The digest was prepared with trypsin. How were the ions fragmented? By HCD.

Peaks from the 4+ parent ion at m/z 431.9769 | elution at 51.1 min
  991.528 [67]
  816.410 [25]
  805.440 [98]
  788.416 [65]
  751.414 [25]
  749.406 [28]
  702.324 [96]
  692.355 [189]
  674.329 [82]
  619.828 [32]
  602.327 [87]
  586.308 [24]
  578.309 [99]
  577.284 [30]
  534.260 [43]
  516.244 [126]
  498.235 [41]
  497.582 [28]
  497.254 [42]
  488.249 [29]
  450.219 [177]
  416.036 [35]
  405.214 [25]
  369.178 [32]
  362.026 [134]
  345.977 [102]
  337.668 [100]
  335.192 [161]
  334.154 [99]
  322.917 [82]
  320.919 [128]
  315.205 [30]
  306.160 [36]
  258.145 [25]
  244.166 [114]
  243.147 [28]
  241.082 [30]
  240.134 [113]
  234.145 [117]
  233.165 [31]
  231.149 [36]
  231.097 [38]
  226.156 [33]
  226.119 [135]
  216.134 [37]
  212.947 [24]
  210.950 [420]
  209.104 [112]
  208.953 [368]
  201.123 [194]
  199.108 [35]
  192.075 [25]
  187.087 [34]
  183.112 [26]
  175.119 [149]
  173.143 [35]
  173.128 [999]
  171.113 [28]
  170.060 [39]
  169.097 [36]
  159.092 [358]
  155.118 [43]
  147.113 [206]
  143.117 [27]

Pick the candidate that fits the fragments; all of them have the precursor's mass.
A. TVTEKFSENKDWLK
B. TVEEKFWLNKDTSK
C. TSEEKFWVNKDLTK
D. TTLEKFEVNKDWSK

TVEEKFWLNKDTSK, choice B.

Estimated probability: 0.99
What each peak is: [(147.113, "y1"), (234.145, "y2"), (335.192, "y3"), (450.219, "y4"), (578.309, "y5"), (692.355, "y6"), (805.440, "y7"), (991.528, "y8"), (201.123, "b2"), (216.134, "y2-H2O"), (788.416, "y7-NH3"), (183.112, "b2-H2O"), (173.128, "a2"), (240.134, "int EK-H2O"), (243.147, "int NK"), (258.145, "int EK"), (306.160, "int FW-CO"), (334.154, "int FW"), (405.214, "int EKF")]